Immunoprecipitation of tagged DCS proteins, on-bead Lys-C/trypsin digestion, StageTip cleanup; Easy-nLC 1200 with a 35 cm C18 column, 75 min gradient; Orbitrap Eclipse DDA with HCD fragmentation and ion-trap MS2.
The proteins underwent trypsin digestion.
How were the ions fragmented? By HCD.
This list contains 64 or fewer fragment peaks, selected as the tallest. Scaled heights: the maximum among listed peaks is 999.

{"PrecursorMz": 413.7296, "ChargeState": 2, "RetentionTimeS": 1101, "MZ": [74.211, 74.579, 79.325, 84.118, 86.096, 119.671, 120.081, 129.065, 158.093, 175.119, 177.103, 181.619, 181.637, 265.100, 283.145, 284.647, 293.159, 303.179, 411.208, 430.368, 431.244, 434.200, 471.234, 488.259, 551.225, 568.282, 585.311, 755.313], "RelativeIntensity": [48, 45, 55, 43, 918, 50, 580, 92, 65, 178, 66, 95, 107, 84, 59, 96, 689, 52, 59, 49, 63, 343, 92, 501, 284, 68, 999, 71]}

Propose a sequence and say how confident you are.
AGLPGQQR
Reliability: 0.99

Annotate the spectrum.
86.10: immonium L/I
129.07: b2
158.09: y1-17
175.12: y1
284.65: y5-17^2
293.16: y5^2
303.18: y2
471.23: y4-17
488.26: y4
568.28: y5-17
585.31: y5

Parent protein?
Probable pectin methylesterase CGR2 (CGR2, Q9M2Y6), residues 192 to 199.

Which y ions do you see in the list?
y1, y2, y4 and y5.

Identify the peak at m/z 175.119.
At m/z 175.119 the ion is y1, which denotes the last residue (R), charge 1+.